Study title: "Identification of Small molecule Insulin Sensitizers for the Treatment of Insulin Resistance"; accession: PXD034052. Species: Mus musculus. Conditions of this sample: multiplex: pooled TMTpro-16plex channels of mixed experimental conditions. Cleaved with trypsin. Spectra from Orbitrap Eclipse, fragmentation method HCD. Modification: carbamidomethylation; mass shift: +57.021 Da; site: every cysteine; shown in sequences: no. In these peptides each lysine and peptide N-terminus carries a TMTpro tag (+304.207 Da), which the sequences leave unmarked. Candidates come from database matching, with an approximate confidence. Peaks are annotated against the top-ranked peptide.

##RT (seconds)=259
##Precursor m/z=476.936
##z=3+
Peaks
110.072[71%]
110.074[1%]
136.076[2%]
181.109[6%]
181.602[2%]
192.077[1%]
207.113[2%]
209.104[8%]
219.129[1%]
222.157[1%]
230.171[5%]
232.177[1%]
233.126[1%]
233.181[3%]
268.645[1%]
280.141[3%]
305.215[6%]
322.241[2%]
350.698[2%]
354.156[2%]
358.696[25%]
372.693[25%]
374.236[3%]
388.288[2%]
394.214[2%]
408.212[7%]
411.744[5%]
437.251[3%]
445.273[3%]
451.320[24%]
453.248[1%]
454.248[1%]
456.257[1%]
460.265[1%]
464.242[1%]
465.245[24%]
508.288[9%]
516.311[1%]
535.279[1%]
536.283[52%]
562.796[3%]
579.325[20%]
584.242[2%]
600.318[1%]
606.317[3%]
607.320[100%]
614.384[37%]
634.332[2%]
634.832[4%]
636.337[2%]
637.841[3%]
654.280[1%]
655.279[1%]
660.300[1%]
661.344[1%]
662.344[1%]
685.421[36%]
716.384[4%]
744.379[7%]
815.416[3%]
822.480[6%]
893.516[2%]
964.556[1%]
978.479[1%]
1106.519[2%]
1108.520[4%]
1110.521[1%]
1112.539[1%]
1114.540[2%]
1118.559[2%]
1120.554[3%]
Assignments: {"y1": 451.320, "y2": 614.384, "y3": 685.421, "y4": 822.480, "y4 2+": 411.744, "y5": 893.516, "y6": 964.556, "b1": 465.245, "b2": 536.283, "b3": 607.320, "b4": 744.379, "b4 2+": 372.693, "b5": 815.416, "b5 2+": 408.212, "b6": 978.479, "a1": 437.251, "a2": 508.288, "a3": 579.325, "a4": 716.384, "internal-AH-CO": 181.109, "internal-AH": 209.104, "internal-AAH": 280.141, "imm. H": 110.072, "imm. Y": 136.076, "whole tag": 305.215}
Match: CAAHAYK
Est. probability: 99%
Modifications: only the fixed ones
Chemical formula: C51[13C]14H103N13[15N]4O16S
Share of listed intensity explained: 81%
Bonds covered: 6 of 6
Species: Mus musculus
Neutral mass: 1427.786 Da
Termini: one end was not made by the enzyme
Order not fixed by the main ion series: none